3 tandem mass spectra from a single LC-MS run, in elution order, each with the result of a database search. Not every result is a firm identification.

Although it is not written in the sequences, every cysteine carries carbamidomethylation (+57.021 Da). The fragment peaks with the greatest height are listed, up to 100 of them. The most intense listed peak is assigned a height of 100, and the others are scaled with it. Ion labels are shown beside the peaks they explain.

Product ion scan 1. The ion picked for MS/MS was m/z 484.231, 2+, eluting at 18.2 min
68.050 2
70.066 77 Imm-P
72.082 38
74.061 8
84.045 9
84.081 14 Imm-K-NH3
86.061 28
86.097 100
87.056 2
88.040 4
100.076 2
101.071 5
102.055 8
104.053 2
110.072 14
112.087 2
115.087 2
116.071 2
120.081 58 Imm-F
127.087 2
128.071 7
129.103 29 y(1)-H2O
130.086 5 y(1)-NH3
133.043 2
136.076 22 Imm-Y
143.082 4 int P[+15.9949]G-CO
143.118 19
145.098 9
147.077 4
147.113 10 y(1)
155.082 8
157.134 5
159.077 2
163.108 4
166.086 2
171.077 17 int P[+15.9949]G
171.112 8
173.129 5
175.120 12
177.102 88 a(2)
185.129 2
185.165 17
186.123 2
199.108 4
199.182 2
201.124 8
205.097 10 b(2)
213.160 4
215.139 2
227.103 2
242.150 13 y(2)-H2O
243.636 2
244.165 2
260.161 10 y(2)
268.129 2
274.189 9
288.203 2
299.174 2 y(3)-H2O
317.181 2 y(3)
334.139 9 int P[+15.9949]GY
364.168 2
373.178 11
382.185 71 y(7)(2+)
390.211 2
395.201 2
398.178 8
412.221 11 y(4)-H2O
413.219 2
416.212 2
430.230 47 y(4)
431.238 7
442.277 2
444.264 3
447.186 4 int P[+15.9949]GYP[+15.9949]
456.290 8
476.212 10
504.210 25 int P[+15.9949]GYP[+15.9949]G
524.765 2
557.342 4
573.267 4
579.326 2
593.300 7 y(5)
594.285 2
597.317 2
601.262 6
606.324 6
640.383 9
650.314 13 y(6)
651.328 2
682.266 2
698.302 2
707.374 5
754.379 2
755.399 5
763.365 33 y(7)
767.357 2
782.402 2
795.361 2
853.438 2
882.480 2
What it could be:
* GFP[+15.9949]GYP[+15.9949]GP[+15.9949]K | likely
Neutral mass: 966.447 Da

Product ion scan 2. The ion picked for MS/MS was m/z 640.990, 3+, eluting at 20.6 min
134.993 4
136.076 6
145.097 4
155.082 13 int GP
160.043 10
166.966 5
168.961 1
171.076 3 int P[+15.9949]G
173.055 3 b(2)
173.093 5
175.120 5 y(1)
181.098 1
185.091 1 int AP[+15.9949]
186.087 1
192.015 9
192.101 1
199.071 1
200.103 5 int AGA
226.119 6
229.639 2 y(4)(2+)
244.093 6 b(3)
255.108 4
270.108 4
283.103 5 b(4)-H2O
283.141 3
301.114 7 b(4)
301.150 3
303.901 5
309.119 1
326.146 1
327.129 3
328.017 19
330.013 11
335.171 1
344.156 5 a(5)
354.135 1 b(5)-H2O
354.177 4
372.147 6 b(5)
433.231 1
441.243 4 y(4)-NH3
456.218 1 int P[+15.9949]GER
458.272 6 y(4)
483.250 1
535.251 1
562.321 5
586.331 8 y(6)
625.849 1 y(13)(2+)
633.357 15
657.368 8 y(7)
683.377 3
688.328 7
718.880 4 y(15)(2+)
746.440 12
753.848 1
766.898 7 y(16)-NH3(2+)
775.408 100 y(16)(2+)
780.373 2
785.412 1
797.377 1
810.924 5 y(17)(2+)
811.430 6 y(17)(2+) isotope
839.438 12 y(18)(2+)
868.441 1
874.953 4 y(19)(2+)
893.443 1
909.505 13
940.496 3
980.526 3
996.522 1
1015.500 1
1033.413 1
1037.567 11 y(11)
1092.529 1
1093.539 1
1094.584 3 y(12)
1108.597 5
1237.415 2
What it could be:
* GDAGAP[+15.9949]GERGPP[+15.9949]GLAGAP[+15.9949]GLR | likely
Neutral mass: 1919.948 Da

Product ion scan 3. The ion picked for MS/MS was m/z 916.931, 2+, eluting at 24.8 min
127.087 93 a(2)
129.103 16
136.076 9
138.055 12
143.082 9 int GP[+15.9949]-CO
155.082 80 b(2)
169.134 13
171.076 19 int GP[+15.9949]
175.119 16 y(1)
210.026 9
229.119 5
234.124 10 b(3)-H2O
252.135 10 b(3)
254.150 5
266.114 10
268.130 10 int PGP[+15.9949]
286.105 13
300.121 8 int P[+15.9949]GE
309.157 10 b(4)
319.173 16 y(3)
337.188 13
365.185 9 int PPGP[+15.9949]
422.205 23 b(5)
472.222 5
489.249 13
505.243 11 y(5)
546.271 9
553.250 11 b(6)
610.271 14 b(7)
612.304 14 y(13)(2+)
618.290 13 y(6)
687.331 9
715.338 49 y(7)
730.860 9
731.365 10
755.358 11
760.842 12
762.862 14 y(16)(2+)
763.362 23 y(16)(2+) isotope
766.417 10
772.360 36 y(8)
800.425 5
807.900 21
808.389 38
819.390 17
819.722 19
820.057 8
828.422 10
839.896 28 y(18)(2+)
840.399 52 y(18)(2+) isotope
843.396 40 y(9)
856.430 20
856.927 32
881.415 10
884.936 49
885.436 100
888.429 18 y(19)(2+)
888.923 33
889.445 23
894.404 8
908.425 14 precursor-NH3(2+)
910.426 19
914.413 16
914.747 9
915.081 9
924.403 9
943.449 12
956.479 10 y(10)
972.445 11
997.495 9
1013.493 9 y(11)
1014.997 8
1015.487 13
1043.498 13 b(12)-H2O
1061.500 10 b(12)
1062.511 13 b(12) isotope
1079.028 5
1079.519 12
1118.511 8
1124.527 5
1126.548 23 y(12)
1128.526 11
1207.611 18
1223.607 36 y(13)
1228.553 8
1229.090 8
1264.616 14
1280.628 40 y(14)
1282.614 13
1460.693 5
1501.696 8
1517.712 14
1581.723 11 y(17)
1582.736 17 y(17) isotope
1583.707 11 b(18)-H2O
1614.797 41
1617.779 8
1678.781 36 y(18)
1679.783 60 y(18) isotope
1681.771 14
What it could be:
* GPPGP[+15.9949]MGPP[+15.9949]GLAGPP[+15.9949]GESGR | likely
* GPPGPM[+15.9949]GPP[+15.9949]GLAGPP[+15.9949]GESGR | unlikely
Neutral mass: 1831.847 Da

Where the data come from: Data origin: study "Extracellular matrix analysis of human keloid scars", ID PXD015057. Sample origin: Homo sapiens. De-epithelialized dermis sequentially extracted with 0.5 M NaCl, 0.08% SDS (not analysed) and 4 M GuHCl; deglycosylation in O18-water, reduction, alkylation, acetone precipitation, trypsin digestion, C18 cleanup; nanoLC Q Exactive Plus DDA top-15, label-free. Sample details: material: dermis (de-epithelialized skin); extract: 0.5 M sodium chloride (loosely bound ECM fraction). The proteins underwent trypsin digestion.